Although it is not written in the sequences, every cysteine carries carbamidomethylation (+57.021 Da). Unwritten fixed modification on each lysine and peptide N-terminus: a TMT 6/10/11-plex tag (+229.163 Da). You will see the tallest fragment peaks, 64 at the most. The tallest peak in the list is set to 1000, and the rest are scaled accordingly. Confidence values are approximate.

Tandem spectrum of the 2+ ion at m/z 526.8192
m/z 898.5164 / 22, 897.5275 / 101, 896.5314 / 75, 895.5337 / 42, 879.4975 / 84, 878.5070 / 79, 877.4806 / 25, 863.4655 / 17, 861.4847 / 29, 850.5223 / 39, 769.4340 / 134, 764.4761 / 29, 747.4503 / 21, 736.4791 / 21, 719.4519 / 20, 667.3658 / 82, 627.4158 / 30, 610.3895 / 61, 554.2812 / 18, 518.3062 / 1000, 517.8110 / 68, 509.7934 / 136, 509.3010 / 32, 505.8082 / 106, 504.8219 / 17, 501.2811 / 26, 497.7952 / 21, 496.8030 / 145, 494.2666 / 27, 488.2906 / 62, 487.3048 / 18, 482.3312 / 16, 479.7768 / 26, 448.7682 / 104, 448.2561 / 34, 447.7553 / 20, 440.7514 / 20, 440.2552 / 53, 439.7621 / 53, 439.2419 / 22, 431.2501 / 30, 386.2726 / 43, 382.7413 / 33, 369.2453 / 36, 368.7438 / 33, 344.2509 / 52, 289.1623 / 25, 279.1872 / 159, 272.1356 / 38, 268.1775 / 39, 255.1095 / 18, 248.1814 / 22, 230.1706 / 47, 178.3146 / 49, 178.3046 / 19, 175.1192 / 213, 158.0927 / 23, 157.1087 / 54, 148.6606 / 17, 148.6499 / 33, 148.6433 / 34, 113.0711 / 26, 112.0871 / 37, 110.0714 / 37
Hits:
- RLAGHNR (confidence 0.98)
Molecular formula: C41[13C]4H78N17[15N]O11
Mass error: +3.5 ppm
Bonds covered: 5 of 6
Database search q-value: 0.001
Neutral mass: 1051.624 Da
Order taken from the database: A3-G4
Assigned peaks: y1 (175.1192), y2 (289.1623), y5 (554.2812), y6 (667.3658), b1 (386.2726), b4 (627.4158), b5 (764.4761), b5++ (382.7413), b6++ (439.7621), y1-H2O (157.1087), y1-NH3 (158.0927), y2-NH3 (272.1356), b2-NH3 (482.3312), b4-NH3 (610.3895), b5-NH3 (747.4503), b6-NH3 (861.4847), b6-NH3++ (431.2501), a5 (736.4791), p-H2O++ (517.8110), p-NH3++ (518.3062), Imm-H (110.0714), Imm-R-NH3 (112.0871), cleaved tag (230.1706)

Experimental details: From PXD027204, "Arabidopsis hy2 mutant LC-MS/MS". Species sampled: Arabidopsis thaliana. Recorded for this sample: strain: Col-4; material: seedlings; genotype: wild type; medium: half-strength Murashige and Skoog, 1% sucrose, agar; fraction: 5. Cleavage enzyme: trypsin. Tandem mass spectra were obtained on Orbitrap Fusion Lumos by means of HCD fragmentation.